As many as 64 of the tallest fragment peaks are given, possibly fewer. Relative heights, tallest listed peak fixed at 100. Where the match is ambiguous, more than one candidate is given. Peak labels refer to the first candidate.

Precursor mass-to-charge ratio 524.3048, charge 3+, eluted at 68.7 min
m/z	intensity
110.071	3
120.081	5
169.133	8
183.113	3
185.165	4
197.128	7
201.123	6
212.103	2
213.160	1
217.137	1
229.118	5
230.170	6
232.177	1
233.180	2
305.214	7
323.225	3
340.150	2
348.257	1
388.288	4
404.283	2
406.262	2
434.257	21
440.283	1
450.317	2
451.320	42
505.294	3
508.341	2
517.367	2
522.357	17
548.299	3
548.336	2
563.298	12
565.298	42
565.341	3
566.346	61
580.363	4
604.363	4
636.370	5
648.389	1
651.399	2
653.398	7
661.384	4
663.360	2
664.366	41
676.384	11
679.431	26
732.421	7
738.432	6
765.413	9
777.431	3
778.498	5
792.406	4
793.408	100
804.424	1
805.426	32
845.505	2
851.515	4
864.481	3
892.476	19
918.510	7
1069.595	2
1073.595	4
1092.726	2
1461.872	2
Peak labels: 185.165 [internal VL-CO], 201.123 [internal VE-CO], 213.160 [internal VL], 229.118 [internal VE], 305.214 [cleaved tag], 406.262 [a1], 434.257 [b1], 451.320 [y1], 548.336 [y2-H2O], 565.298 [b2], 566.346 [y2], 636.370 [a3], 664.366 [b3], 679.431 [y3], 765.413 [a4], 778.498 [y4], 793.408 [b4], 864.481 [a5], 892.476 [b5]
Proposed sequence: (tmtpro)-EMVEVLDK(tmtpro) - 0.99
Modified residues: a TMTpro tag on the N-terminus and a TMTpro tag on K8; Formula: C57[13C]14H121N11[15N]4O21S; Theoretical neutral mass: 1569.8933 Da; Intensity explained: 66%; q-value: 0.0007; Source protein: G protein-coupled receptor 155 (Predicted), isoform CRA_a (Gpr155, A6HM90); Species: Rattus norvegicus; Neutral mass: 1569.893 Da; Order not fixed by the main ion series: none

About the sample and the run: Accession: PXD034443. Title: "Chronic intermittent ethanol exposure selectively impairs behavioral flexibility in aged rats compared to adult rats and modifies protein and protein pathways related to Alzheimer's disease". The sample was sourced from Rattus norvegicus. Sample conditions: material: hippocampus; time: young adult (8 weeks old at start); tmt mix: ethanol gavage and water gavage rats; fraction: 20. The protease here was trypsin. Tandem mass spectra were obtained on Q Exactive HF.